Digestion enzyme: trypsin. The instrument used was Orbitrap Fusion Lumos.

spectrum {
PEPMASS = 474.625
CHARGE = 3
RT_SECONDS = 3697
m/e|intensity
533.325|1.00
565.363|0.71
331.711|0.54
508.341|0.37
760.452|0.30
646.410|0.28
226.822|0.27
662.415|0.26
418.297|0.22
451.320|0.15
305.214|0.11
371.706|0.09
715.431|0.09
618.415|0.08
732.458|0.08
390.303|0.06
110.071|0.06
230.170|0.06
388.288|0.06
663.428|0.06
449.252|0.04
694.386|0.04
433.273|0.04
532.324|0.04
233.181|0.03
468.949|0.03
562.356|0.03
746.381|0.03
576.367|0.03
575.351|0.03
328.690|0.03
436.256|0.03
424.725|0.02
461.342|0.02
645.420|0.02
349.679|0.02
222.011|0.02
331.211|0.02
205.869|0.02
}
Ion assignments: 451.320 y1 +K(tmtpro), 508.341 y2 +G, 565.363 y3 +G, 662.415 y4 +P, 331.711 y4++, 418.297 b1 +(tmtpro)-L, 533.325 b2 +D, 646.410 b3 +L, 760.452 b4 +N, 390.303 a1, 618.415 a3, 732.458 a4, 468.949 precursor-NH3+++, 305.214 whole tag
Call: (tmtpro)-LDLNPGGK(tmtpro)
Probability correct: 99%
Modifications: a TMTpro tag on the N-terminus and a TMTpro tag on K8
Chemical formula: C51[13C]14H110N12[15N]4O18
Intensity explained: 78%
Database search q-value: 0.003
Precursor neutral mass: 1420.853 Da
Order not fixed by the main ion series: none